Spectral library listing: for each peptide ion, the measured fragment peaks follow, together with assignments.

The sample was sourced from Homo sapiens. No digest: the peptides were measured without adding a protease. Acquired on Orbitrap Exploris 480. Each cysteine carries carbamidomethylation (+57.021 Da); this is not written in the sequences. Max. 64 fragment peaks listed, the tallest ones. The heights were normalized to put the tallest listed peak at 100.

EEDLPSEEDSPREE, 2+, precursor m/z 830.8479
1. (102.0552 2.4) = a1
2. (113.0600 11.3)
3. (126.0554 3.3)
4. (127.0393 6.5)
5. (129.1025 3.2)
6. (138.0550 5.4)
7. (143.0706 41.7)
8. (145.0500 5.5)
9. (155.0701 4.2)
10. (160.0429 7.8)
11. (168.0657 3.5)
12. (178.0529 4.2)
13. (185.0800 10.3)
14. (186.0751 3.5)
15. (203.0916 17.2)
16. (204.0870 10.0)
17. (221.1027 6.4)
18. (231.0980 3.6) = a2
19. (241.0825 7.2) = b2-H2O
20. (247.0401 4.8)
21. (251.0521 6.1)
22. (252.0363 7.2)
23. (259.0934 5.3) = b2
24. (260.0417 3.2)
25. (269.0630 5.6)
26. (279.1441 2.9)
27. (293.0212 57.7)
28. (295.0162 3.5)
29. (305.0815 3.4)
30. (325.1141 2.5)
31. (346.6508 3.3)
32. (349.0710 3.1)
33. (356.1092 23.4) = b3-H2O
34. (374.1205 27.4) = b3
35. (403.1941 2.2)
36. (407.1129 13.1)
37. (441.1977 6.3)
38. (443.1772 2.2) = internal PSEE
39. (459.2092 7.0) = a4
40. (465.1548 6.5)
41. (469.1945 3.5) = b4-H2O
42. (487.2041 6.2) = b4
43. (530.2570 8.1) = y4
44. (558.2040 2.4) = internal PSEED
45. (561.7730 7.5)
46. (569.1671 6.4)
47. (578.7401 2.8) = y10-H2O²⁺
48. (587.7476 36.5) = y10²⁺
49. (617.2897 10.1) = y5
50. (627.2068 5.7)
51. (644.2905 5.1) = y11²⁺
52. (696.2618 7.9)
53. (731.2283 2.4)
54. (732.3214 5.5) = y6
55. (757.3778 2.3)
56. (789.2512 2.6)
57. (821.8936 4.7)
58. (861.3599 9.9) = y7
59. (990.4045 6.1) = y8
60. (1077.4384 10.5) = y9
61. (1156.4688 3.9) = y10-H2O
62. (1174.4891 100.0) = y10
63. (1287.5708 3.0) = y11
64. (1402.6079 4.4) = y12
Est. probability: 0.99

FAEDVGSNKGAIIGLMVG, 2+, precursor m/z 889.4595
1. (101.0714 22.8)
2. (102.0554 35.9) = imm E
3. (104.0532 40.0) = imm M
4. (110.0716 53.1)
5. (120.0812 60.0) = imm F
6. (126.0554 13.7)
7. (129.1026 73.2)
8. (136.0761 49.6)
9. (138.0553 20.3)
10. (143.1182 21.6) = internal IG-CO
11. (171.1132 17.4) = internal IG
12. (175.1079 24.4) = y2
13. (191.1186 18.5) = a2
14. (199.1084 15.0)
15. (203.1219 25.6) = internal MV-CO
16. (204.0874 20.8)
17. (219.1144 23.1) = b2
18. (227.1032 15.4)
19. (231.1190 30.7) = internal MV
20. (284.1981 16.7) = internal IIG
21. (302.1548 28.3) = internal GLM
22. (306.1492 32.7) = y3
23. (348.1562 13.4) = b3
24. (401.2236 22.5) = y4-H2O
25. (463.1840 27.3) = b4
26. (534.2569 17.2) = a5
27. (562.2506 27.0) = b5
28. (595.2884 15.2)
29. (623.8145 29.2)
30. (628.3452 17.8)
31. (666.3562 19.3)
32. (671.8424 18.0) = b14-NH3²⁺
33. (680.3517 100.0) = b14²⁺
34. (722.8970 25.8)
35. (723.4013 31.1)
36. (728.3916 14.1)
37. (736.8937 44.2) = b15²⁺
38. (737.3949 58.0) = b15²⁺ isotope
39. (741.4333 15.4)
40. (746.3699 14.4)
41. (798.4758 17.4)
42. (802.4221 12.9) = b16²⁺
43. (802.9134 16.7)
44. (861.8843 15.4)
45. (862.2126 13.9)
46. (875.4579 18.3)
47. (880.4583 21.4) = p-H2O²⁺
48. (880.9494 26.6) = p-NH3²⁺
49. (885.2164 12.7)
50. (885.4578 16.4)
51. (911.5287 17.6)
52. (1025.1943 26.6)
53. (1025.5203 20.4)
54. (1042.5620 14.4)
55. (1067.8875 18.6)
56. (1068.2046 17.3)
57. (1076.5055 39.5) = b11
58. (1189.5927 49.2) = b12
59. (1216.6741 18.4) = y13
60. (1246.6080 23.1)
61. (1302.6777 31.0) = b13
62. (1359.6953 48.2) = b14
63. (1472.7827 29.2) = b15
64. (1473.7872 29.5) = b15 isotope
Est. probability: 0.99